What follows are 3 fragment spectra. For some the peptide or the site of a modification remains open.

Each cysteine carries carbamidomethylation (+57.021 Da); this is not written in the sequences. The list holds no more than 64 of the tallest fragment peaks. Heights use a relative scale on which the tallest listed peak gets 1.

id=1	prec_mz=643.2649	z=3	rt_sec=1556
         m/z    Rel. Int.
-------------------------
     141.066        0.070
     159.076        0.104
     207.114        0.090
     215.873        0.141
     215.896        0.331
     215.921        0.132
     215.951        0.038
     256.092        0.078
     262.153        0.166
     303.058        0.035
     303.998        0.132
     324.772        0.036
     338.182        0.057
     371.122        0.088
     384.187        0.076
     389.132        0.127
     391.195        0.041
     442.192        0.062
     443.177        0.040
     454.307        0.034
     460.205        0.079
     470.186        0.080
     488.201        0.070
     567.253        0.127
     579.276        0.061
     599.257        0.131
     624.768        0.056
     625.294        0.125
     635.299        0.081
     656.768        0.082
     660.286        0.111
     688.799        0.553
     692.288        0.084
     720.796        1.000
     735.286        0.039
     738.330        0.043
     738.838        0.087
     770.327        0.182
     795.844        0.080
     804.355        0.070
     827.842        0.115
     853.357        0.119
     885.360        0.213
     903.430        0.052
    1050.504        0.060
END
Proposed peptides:
1. GTDDVGADM(+15.99)QEMRDESR [uncertain]
2. GTDDVGADMQEM(+15.99)RDESR [uncertain]
Positional isomers that this scan does not fully resolve.
Protein: Facilitated glucose transporter 1 (slc2a1a, Q285P3)
Interpreted peaks, taking the likeliest candidate: y12^2 720.796; y12-CH4SO^2 688.799; y15^2 885.360; y13^2 770.327; y2 262.153; y9^2 599.257; y9-CH4SO^2 567.253; b4 389.132; y15-CH4SO^2 853.357; y14^2 827.842; y11-CH4SO^2 660.286; b2 159.076; b4-H2O 371.122; y11^2 692.288; y10^2 656.768; y14-CH4SO^2 795.844; b5-H2O 470.186; a5 460.205; b3-H2O 256.092; b2-H2O 141.066; b5 488.201; y10-CH4SO^2 624.768; y13-CH4SO^2 738.330; y3 391.195

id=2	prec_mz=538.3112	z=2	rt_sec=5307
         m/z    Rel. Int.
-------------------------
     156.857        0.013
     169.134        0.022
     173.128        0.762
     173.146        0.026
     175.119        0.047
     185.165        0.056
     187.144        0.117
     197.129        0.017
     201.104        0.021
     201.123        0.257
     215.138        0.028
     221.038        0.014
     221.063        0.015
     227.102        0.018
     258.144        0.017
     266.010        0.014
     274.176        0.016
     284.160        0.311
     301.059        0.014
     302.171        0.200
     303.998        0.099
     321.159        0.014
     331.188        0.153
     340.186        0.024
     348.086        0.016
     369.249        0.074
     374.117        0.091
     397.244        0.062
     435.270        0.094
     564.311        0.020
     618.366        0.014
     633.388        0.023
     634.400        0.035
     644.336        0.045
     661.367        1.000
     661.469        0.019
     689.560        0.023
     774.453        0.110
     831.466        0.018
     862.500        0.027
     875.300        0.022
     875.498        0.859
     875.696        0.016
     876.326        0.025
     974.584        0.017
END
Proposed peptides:
1. TVTIPELFR [secure]
Mods: none
Formula: C50H82N12O14
Precursor mass error: +0.5 ppm
Protein: Facilitated glucose transporter 1 (slc2a1a, Q285P3)
Interpreted peaks: y5 661.367; y7 875.498; a2 173.128; b3-H2O 284.160; b2 201.123; b3 302.171; y5^2 331.188; internal TI-CO 187.144; y6 774.453; y3 435.270; b4-H2O 397.244; y1 175.119; y5-NH3 644.336; internal TI 215.138; internal IPE 340.186; y4 564.311; internal PE 227.102; internal TI-H2O 197.129; a3 274.176

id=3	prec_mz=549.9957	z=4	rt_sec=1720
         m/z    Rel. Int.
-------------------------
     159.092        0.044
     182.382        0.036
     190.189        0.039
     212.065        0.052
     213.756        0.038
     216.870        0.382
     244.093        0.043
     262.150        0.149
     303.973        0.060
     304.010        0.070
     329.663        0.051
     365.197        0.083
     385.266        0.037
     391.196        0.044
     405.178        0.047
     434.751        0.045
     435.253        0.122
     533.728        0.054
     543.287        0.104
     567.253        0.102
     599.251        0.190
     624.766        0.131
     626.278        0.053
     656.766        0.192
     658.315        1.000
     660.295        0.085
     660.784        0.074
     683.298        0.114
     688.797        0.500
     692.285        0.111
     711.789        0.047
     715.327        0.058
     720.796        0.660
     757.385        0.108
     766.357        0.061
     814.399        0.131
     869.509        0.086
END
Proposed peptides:
1. LRGTDDVGADMQEM(+15.99)RDESR [favoured]
2. LRGTDDVGADM(+15.99)QEMRDESR [outside chance]
Positional isomers that this scan does not fully resolve.
Protein: Facilitated glucose transporter 1 (slc2a1a, Q285P3)
Interpreted peaks, taking the likeliest candidate: b6 658.315; y12^2 720.796; y12-CH4SO^2 688.797; y10^2 656.766; y9^2 599.251; y2 262.150; b8 814.399; y10-CH4SO^2 624.766; y11^2 692.285; b7 757.385; b5 543.287; y9-CH4SO^2 567.253; y8^2 533.728; b6^2 329.663; y6^2 405.178; y12-H2O^2 711.789; y3 391.196; internal GAD 244.093

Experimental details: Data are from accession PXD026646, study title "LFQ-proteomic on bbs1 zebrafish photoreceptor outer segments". Taxon: Danio rerio. Proteins were subjected to digestion with trypsin. Fragmentation: HCD; instrument: Q Exactive HF.